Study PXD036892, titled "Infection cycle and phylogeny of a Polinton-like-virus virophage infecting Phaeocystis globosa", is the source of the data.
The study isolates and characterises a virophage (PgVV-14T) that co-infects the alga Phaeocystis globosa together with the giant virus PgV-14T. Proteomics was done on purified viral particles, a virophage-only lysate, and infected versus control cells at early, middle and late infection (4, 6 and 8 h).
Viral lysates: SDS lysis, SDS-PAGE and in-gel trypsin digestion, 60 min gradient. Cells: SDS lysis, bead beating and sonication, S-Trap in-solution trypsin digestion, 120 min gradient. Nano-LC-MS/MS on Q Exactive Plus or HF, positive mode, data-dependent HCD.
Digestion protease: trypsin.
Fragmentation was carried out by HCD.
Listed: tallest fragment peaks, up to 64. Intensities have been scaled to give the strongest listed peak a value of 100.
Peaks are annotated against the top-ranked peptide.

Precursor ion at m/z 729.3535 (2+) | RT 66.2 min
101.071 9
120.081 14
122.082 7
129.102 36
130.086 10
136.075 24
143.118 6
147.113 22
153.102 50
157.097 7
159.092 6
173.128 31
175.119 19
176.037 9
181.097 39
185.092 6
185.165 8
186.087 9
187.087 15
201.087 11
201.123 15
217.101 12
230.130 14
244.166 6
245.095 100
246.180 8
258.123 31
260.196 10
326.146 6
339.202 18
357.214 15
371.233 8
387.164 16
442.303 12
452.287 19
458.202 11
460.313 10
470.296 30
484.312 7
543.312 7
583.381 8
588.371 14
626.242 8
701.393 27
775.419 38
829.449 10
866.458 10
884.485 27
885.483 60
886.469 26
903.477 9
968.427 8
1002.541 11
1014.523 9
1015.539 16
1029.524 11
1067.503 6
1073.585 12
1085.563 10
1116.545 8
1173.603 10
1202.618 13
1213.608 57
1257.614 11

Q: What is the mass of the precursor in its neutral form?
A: Neutral mass: 1456.692 Da; formula: (m/z − 1.00728) × 2.

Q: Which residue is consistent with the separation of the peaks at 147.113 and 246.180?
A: Gap: 99.067 | Match: valine (V) | Residue mass: 99.068

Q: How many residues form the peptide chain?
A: Length: 12 residues.

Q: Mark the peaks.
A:
245.095	b(2)
1213.608	y(10)
181.097	b(2)-64
129.102	y(1)-18
470.296	y(4)-17
136.075	immonium Y
147.113	y(1)
357.214	y(3)-17
588.371	y(5)
217.101	a(2)
1029.524	y(8)
130.086	y(1)-17
866.458	y(7)
101.071	immonium Q
246.180	y(2)
626.242	int PSYYD

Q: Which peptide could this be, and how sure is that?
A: PM[+15.9949]PSYYDTLQVK (0.90) / P[+15.9949]MPSYYDTLQVK (0.10)
These differ only in where the modification sits.